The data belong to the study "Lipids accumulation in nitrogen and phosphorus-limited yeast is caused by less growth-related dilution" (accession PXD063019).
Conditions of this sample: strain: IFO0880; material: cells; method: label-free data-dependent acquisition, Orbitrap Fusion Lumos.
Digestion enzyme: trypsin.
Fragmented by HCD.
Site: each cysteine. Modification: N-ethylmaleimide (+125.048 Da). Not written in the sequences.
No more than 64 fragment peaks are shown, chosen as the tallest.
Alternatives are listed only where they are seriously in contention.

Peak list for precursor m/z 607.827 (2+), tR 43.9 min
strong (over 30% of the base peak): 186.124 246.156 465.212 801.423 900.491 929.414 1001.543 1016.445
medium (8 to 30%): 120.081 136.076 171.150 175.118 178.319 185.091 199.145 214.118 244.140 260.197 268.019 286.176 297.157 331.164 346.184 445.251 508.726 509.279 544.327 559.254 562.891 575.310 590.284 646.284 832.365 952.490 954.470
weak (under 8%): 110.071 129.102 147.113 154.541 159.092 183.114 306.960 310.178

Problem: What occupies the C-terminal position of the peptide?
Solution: The residue is arginine (R).

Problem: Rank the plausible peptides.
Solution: NVTVEQVVGGGR, 99%

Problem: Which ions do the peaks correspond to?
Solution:
| m/z | ion |
|---|---|
| 175.12 | y1 |
| 186.12 | a2 |
| 214.12 | b2 |
| 297.16 | b3-H2O |
| 346.18 | y4 |
| 445.25 | y5 |
| 544.33 | y6 |
| 801.42 | y8 |
| 900.49 | y9 |
| 1001.54 | y10 |

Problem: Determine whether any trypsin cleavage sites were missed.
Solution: Missed sites: 0.

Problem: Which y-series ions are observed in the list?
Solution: y1, y4, y5, y6, y8, y9 and y10.

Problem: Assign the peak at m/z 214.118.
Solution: Ion b2 is the peak at m/z 214.118: the first 2 residues (NV), charge 1+.

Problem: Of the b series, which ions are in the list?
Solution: b2.